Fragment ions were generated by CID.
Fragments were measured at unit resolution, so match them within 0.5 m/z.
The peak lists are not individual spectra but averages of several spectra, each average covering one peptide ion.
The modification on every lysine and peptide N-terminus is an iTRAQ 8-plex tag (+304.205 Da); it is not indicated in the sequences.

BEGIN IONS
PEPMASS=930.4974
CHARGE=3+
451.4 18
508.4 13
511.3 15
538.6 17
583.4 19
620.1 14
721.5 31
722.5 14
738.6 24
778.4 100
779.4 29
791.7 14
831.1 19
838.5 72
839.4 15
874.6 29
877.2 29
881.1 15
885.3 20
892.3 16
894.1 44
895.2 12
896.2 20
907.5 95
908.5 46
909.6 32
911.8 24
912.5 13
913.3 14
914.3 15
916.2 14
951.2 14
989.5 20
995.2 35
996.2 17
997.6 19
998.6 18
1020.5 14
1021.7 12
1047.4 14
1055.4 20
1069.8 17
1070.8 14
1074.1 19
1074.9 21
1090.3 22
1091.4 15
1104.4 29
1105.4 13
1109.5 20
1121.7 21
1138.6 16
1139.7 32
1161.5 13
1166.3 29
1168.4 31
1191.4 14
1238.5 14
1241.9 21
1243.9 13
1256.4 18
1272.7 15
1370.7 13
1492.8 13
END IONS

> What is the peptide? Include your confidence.
1. YDAAISPSFIEGLTLEGPIGHAAR	very high, 99%

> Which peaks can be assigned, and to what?
511.3: y(5)+, 721.5: y(7)+, 907.5: y(9)+, 1020.5: y(10)+, 1121.7: y(11)+, 1104.4: y(22)++, 1161.5: y(23)++, 583.4: b(2)+, 838.5: b(5)+, 1168.4: b(20)++, 1272.7: b(22)++, 997.6: b(16)-H2O++, 778.4: y(8)+ or b(12)++, 722.5: y(7)+ 13C, 839.4: b(5)+ 13C, 908.5: y(9)+ 13C